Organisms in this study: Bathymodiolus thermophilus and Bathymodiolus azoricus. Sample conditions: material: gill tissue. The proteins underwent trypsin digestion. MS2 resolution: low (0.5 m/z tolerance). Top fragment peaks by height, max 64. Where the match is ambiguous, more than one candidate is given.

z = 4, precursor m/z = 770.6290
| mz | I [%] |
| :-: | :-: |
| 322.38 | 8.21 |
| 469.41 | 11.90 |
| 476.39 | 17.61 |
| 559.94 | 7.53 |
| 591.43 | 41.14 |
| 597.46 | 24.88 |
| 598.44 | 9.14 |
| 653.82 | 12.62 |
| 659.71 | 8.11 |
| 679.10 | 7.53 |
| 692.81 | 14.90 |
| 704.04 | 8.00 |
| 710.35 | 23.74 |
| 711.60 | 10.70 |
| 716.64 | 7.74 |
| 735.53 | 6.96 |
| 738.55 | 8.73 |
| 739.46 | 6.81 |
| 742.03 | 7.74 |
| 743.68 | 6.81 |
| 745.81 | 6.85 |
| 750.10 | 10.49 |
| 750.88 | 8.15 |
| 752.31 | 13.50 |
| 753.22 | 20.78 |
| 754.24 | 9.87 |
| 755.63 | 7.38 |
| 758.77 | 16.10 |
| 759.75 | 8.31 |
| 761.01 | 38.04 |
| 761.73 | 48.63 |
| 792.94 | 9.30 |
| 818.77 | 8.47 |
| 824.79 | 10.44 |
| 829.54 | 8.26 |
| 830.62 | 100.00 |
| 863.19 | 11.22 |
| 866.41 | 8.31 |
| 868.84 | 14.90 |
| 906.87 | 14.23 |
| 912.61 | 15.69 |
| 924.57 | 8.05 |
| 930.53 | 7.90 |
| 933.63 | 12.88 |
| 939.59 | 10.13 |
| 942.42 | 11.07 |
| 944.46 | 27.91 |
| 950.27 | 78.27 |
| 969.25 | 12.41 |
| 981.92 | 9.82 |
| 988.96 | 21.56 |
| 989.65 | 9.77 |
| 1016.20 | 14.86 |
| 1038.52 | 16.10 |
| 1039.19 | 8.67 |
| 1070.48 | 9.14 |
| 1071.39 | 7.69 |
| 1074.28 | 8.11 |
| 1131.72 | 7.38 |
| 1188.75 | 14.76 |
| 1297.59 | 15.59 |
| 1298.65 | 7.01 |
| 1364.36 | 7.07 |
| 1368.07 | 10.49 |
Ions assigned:
* 476.39 = y4
* 591.43 = y5
* 818.77 = y7
* 933.63 = y8
* 924.57 = y17++
* 981.92 = y18++
* 559.94 = b10++
* 939.59 = b17++
* 1074.28 = b20++
* 1131.72 = b21++
* 1188.75 = b22++
* 792.94 = b22+++
* 830.62 = b23+++
* 950.27 = b26+++
* 930.53 = b17-H2O++
* 735.53 = a7
* 692.81 = y19+++ or b19+++
* 988.96 = b18++ or y27+++
* 1038.52 = y19++ or b19++
Top hit: DSKGDFIQNLNVDSDKTVVADNLDMIGR
Assignment confidence: high, 99%
Close rivals: nothing close
PTMs: none
Calculated monoisotopic mass: 3078.4928 Da
Error: -1.9 ppm
Explained intensity: 41%
Bond coverage: 9 of 27
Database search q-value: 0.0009
Measured neutral mass: 3078.487 Da
Stretches of unproven order: D1-L10, V12-T17, V18-A20, M25-I26, G27-R28